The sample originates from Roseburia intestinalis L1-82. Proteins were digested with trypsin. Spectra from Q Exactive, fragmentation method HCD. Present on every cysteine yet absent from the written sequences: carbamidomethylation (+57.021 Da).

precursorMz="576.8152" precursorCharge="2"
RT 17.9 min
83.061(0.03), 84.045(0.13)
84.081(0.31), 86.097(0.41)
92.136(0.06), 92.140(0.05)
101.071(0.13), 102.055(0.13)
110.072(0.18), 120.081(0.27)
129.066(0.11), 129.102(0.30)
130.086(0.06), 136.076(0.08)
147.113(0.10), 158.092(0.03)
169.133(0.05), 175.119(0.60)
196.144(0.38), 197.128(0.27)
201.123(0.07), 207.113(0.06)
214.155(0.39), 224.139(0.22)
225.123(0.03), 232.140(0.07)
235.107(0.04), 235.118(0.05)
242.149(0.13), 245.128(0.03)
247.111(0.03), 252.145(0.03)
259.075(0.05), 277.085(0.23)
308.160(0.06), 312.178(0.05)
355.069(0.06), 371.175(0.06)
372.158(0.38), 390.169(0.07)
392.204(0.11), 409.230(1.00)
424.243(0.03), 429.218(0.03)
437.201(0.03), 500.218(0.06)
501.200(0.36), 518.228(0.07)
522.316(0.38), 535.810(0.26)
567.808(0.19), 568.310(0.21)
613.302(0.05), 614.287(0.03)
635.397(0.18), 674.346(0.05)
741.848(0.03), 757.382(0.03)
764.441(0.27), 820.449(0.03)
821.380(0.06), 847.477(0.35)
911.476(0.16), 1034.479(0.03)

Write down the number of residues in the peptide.
The peptide is 9 residues long.

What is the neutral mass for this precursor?
1151.616 Da, calculated as (m/z − 1.00728) × 2.

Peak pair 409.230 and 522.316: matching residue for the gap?
Between the peaks lies a gap of 113.086, matching leucine or isoleucine (L/I), for which the residue mass is 113.084.

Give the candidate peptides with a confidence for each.
QIM[+15.9949]EIIPHR (very high)

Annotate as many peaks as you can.
175.119 = y1 +R, 312.178 = y2 +H, 409.230 = y3 +P, 522.316 = y4 +I, 635.397 = y5 +I, 764.441 = y6 +E, 911.476 = y7 +M[+15.9949], 242.149 = b2 +QI, 518.228 = b4 +M[+15.9949]E, 158.092 = y1-NH3, 392.204 = y3-NH3, 847.477 = y7-CH4SO, 224.139 = b2-H2O, 225.123 = b2-NH3, 371.175 = b3-H2O, 372.158 = b3-NH3, 500.218 = b4-H2O, 501.200 = b4-NH3, 613.302 = b5-H2O, 614.287 = b5-NH3, 101.071 = a1, 214.155 = a2, 567.808 = p-H2O 2+, 235.118 = PH internal, 259.075 = M[+15.9949]E-H2O internal, 277.085 = M[+15.9949]E internal, 390.169 = IM[+15.9949]E internal, 84.045 = immonium E-H2O, 86.097 = immonium L/I, 102.055 = immonium E, 110.072 = immonium H, 568.310 = p-H2O 2+ M+1

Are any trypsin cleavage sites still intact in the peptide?
There are none.